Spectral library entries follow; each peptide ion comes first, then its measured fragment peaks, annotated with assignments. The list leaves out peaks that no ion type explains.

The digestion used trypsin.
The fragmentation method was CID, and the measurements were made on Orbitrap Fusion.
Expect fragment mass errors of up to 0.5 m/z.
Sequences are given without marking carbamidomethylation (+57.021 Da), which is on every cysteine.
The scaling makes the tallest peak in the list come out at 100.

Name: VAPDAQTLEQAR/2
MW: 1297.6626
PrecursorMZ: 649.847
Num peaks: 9
503.22 4 y4
555.96 5 y10-H2O^2+
565.00 100 y10^2+
616.51 3 y5
717.41 6 y6
768.35 3 a8
845.46 6 y7
916.56 2 y8
1128.68 2 y10
ID confidence: 0.99

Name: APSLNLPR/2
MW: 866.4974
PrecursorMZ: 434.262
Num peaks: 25
141.10 6 a2
169.11 12 b2
175.22 3 y1
256.20 5 b3
272.24 27 y2
341.39 53 y6-H2O^2+
350.22 6 y6^2+
369.16 9 b4
370.23 2 b4 isotope
385.23 18 y3
386.27 4 y3 isotope
398.73 100 y7^2+
425.19 31 p-H2O^2+
483.29 5 b5
499.30 52 y4
500.34 11 y4 isotope
578.39 2 b6-H2O
579.27 4 b6-NH3
596.37 9 b6
597.47 2 b6 isotope
612.44 15 y5
613.43 4 y5 isotope
681.47 5 y6-H2O
699.44 64 y6
700.48 19 y6 isotope
ID confidence: 0.99

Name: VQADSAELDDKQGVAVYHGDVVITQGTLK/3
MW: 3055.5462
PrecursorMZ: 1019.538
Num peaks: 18
760.36 38 y7
920.29 49 y26^3+
929.49 29 b9
958.49 27 y9
1007.32 92 y19^2+
1073.86 40 y10
1099.70 25 b21^2+
1122.54 42 y21^2+
1130.73 55 y11
1179.08 100 y22^2+
1267.57 64 y12
1268.68 41 y12 isotope
1300.50 25 b12
1322.32 33 y25^2+
1380.19 43 y26^2+
1415.22 75 y27^2+
1430.80 25 y13
1479.57 34 y28^2+
ID confidence: 0.99

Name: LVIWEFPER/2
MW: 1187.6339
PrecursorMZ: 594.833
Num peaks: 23
185.12 11 a2
213.12 27 b2
326.25 16 b3
401.18 28 y3
402.18 5 y3 isotope
484.35 10 a4
488.86 100 y7^2+
512.28 17 b4
513.35 4 b4 isotope
548.35 50 y4
549.30 15 y4 isotope
585.85 8 p-H2O^2+
641.41 22 b5
642.43 9 b5 isotope
659.40 2 y5-H2O
677.32 51 y5
678.37 18 y5 isotope
788.41 16 b6
789.40 5 b6 isotope
863.39 71 y6
864.45 32 y6 isotope
976.54 56 y7
977.50 27 y7 isotope
ID confidence: 0.99